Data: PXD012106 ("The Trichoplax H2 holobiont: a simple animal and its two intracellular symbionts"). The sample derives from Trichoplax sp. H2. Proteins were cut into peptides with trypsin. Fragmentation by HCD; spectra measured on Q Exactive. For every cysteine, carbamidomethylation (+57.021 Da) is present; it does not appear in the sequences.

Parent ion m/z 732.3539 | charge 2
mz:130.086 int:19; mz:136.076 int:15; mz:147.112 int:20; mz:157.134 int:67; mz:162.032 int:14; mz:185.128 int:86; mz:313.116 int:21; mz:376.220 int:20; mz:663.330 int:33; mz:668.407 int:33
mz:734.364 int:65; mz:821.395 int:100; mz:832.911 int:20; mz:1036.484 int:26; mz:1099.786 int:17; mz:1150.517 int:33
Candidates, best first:
1) LAENSQSAGTEAASK: 99%
Elemental formula: C58H98N18O26 | Precursor error: +2.2 ppm | Explained intensity: 80% | Cleavages seen: 8 of 14 | From protein: non-specific serine/threonine protein kinase (TRIADDRAFT_57612, B3RZX8) | Position in protein: 194-208
Peak annotations:
147.112  y1
376.220  y4
663.330  y7
734.364  y8
821.395  y9
1036.484  y11
1150.517  y12
185.128  b2
130.086  y1-NH3
157.134  a2